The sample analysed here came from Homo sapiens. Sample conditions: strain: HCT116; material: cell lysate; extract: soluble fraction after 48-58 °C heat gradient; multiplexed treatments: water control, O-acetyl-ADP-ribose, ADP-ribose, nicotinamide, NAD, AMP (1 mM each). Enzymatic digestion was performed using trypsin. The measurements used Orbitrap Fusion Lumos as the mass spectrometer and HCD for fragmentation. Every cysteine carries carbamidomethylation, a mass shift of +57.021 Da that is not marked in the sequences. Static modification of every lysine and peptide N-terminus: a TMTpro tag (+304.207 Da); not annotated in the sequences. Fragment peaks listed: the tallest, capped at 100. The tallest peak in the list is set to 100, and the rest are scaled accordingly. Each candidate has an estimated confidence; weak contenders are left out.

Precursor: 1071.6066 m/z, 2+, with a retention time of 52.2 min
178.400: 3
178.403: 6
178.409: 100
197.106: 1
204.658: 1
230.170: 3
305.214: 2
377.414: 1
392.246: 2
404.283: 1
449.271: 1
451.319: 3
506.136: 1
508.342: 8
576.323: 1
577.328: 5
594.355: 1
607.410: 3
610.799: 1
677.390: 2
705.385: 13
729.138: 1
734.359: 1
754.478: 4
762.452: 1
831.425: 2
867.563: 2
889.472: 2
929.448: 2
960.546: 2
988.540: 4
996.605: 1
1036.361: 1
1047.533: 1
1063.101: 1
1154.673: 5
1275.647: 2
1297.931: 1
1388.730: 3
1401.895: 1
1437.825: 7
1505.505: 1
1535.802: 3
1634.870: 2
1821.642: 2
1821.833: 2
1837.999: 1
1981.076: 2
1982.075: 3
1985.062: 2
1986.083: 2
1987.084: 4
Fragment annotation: 705.385 is b(4), 508.342 is y(2), 1437.825 is y(11), 1154.673 is y(8), 577.328 is b(3), 754.478 is y(4), 988.540 is b(7), 607.410 is y(3), 451.319 is y(1), 1535.802 is b(12), 1388.730 is b(11), 889.472 is b(6), 392.246 is b(1), 677.390 is a(4), 960.546 is a(7), 305.214 is tag ion, 1275.647 is b(10), 1634.870 is b(13), 867.563 is y(5), 1063.101 is prec-NH3²⁺, 996.605 is y(6), 449.271 is b(2)
Candidate: SGQQPSVGTEIFVGK
Match probability: 0.99
Also possible: nothing close
PTMs: only the fixed ones | Elemental formula: C83[13C]14H158N20[15N]4O29 | Share of listed intensity explained: 33% | Backbone bonds with an ion: 12 of 14 | From protein: Heterogeneous nuclear ribonucleoprotein Q (SYNCRIP, O60506) | Protein positions: 154-168 | Taxon: Homo sapiens | Neutral mass: 2141.199 Da